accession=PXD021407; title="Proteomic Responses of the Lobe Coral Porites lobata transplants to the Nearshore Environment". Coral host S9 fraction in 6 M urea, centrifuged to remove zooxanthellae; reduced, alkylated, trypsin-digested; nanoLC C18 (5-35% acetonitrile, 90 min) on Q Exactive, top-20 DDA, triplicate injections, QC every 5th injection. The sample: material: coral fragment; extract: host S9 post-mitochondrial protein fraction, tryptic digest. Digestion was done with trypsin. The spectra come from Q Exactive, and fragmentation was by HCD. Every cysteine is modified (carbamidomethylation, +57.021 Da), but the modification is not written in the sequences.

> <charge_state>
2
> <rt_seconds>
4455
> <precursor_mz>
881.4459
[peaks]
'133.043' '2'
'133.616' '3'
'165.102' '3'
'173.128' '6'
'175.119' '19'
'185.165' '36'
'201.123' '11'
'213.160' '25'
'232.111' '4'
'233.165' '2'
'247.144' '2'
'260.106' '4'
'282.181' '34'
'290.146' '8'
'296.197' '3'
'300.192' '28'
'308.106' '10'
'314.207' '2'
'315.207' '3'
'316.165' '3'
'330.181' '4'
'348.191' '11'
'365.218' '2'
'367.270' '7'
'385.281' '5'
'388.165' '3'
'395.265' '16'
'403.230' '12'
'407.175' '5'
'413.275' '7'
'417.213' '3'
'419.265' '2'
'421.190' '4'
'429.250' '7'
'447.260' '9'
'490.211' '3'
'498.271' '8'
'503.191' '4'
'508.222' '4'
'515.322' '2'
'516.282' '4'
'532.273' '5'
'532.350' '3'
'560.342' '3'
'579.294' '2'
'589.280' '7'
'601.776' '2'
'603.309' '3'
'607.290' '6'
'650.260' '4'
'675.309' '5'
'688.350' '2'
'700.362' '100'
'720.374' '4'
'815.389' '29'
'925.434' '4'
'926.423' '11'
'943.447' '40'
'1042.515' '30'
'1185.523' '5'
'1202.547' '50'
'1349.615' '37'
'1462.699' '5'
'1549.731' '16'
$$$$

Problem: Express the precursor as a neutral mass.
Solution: Neutral mass: 1760.877 Da; formula: (m/z − 1.00728) × 2.

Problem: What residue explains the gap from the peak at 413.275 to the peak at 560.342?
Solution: The gap comes to 147.067. The residue that fits is phenylalanine (F), residue mass 147.068.

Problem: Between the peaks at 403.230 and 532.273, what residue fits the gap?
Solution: Gap: 129.043 | Match: glutamate (E) | Residue mass: 129.043

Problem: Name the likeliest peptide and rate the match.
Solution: VISLFCVQDPAELDR - high

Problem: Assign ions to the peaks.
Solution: 133.043 = immonium C(cam), 173.128 = int(IS-CO), 175.119 = y1, 185.165 = a2, 201.123 = int(IS), 213.160 = b2, 232.111 = int(CV-CO), 260.106 = int(CV), 282.181 = b3-H2O, 290.146 = y2, 296.197 = int(ISL-H2O), 300.192 = b3, 308.106 = int(FC), 314.207 = int(ISL), 330.181 = int(SLF-H2O), 348.191 = int(SLF), 385.281 = a4, 388.165 = int(CVQ), 395.265 = b4-H2O, 403.230 = y3, 407.175 = int(FCV), 413.275 = b4, 421.190 = int(LFC), 503.191 = int(CVQD), 508.222 = int(SLFC), 532.273 = y4, 532.350 = a5, 560.342 = b5, 601.776 = y10^2, 603.309 = y5, 675.309 = y11^2, 700.362 = y6, 720.374 = b6, 815.389 = y7, 925.434 = y8-H2O, 926.423 = y8-NH3, 943.447 = y8, 1042.515 = y9, 1185.523 = y10-NH3, 1202.547 = y10, 1349.615 = y11, 1462.699 = y12, 1549.731 = y13

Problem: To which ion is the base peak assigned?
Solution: The identity of the m/z 700.362 peak is y6: the last 6 residues (PAELDR), charge 1+.

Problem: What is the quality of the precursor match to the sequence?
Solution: Calculated m/z 881.4456 implies an error of +0.3 ppm.

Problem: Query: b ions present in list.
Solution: b2, b3, b4, b5 and b6.

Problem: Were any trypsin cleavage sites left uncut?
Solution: No site was missed.